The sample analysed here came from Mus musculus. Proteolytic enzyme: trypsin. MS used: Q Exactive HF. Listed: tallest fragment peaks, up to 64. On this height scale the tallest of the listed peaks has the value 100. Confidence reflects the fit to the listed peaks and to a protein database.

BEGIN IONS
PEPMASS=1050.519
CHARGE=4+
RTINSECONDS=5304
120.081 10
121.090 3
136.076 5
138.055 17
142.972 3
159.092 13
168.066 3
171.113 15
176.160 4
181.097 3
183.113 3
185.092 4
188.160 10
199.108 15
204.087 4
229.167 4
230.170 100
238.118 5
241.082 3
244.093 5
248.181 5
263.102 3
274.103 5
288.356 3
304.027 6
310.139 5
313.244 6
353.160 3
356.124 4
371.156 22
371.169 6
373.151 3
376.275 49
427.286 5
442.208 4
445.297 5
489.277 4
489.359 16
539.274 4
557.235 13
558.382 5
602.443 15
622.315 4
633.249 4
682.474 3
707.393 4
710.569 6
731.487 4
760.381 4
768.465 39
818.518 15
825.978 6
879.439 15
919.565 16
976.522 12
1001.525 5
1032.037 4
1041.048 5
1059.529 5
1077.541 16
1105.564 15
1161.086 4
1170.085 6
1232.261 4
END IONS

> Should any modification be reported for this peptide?
Yes, this peptide has a TMT 6/10/11-plex tag on K8, a TMT 6/10/11-plex tag on K23, carbamidomethylation on C24 and a TMT 6/10/11-plex tag on K31.

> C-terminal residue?
Lysine (K)

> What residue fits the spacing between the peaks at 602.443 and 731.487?
Peak-to-peak difference 129.044; matches glutamate (E), residue mass 129.043.

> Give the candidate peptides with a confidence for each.
PTGDFDSK[+229.1629]PSWADQVEEEGEDDK[+229.1629]C[+57.0215]VTSELLK[+229.1629] (very high, 99%)

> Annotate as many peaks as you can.
376.275 = y1 +K[+229.1629] | 489.359 = y2 +L | 602.443 = y3 +L | 731.487 = y4 +E | 818.518 = y5 +S | 919.565 = y6 +T | 768.465 = y9++ +K[+229.1629]C[+57.0215]V | 825.978 = y10++ +D | 976.522 = y13++ +GED | 1041.048 = y14++ +E | 1105.564 = y15++ +E | 1170.085 = y16++ +E | 199.108 = b2 +PT | 371.156 = b4 +GD | 633.249 = b6 +FD | 1077.541 = b8 +SK[+229.1629] | 539.274 = b8++ | 1032.037 = y14-H2O++ | 1161.086 = y16-H2O++ | 181.097 = b2-H2O | 238.118 = b3-H2O | 1059.529 = b8-H2O | 622.315 = b10-H2O++ | 171.113 = a2 | 185.092 = internal-PS | 244.093 = internal-DQ | 263.102 = internal-DF | 274.103 = internal-TGD | 353.160 = internal-PSW-H2O | 371.169 = internal-PSW | 373.151 = internal-WAD | 427.286 = internal-SK[+229.1629]-H2O | 442.208 = internal-PSWA | 445.297 = internal-SK[+229.1629] | 557.235 = internal-PSWAD | 707.393 = internal-FDSK[+229.1629] | 120.081 = immonium F | 159.092 = immonium W | 230.170 = cleaved tag

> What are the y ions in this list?
y1, y2, y3, y4, y5, y6, y9, y10, y13, y14, y15 and y16.

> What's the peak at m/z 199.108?
The signal at m/z 199.108 corresponds to b2, namely the first 2 residues (PT), charge 1+.